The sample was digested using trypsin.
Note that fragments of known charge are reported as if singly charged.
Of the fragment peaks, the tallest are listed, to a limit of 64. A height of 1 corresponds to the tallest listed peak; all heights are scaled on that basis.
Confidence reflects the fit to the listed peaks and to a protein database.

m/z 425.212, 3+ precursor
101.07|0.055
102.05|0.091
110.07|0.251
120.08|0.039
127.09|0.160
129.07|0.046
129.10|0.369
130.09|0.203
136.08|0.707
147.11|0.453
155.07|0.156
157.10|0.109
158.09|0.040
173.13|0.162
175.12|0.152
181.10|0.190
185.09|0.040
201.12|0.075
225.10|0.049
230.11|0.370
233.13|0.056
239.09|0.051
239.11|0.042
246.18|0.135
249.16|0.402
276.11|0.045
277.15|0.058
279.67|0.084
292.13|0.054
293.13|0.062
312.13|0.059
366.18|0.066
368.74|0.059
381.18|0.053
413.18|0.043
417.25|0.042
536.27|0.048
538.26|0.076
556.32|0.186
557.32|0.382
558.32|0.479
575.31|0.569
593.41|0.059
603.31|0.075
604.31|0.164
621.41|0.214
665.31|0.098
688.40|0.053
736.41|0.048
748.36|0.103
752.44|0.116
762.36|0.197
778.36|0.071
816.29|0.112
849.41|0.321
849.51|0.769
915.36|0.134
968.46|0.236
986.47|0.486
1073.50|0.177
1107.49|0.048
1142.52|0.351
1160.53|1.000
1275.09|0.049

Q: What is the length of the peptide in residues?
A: Residue count: 11.

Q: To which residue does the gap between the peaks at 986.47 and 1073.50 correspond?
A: The gap is 87.03, which matches serine (S), residue mass 87.03.

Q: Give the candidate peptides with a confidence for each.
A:
  ISSHTNC(cam)EVVK (0.99)

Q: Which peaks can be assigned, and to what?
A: 147.11 (y1+); 246.18 (y2+); 173.13 (y3++); 748.36 (y6+); 849.41 (y7+); 986.47 (y8+); 1073.50 (y9+); 1160.53 (y10+); 201.12 (b2+); 129.10 (y1-H2O+); 130.09 (y1-NH3+); 968.46 (y8-H2O+); 1142.52 (y10-H2O+); 312.13 (internal SSH); 413.18 (internal SSHT); 102.05 (imm E); 110.07 (imm H)

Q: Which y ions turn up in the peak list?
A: y1, y2, y3, y6, y7, y8, y9 and y10.

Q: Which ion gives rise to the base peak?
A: The m/z 1160.53 peak is y10+, meaning the last 10 residues (SSHTNCEVVK), charge 1+.

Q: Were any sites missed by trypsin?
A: None were missed.

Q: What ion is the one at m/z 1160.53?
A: The ion y10+ accounts for m/z 1160.53: the last 10 residues (SSHTNCEVVK), charge 1+.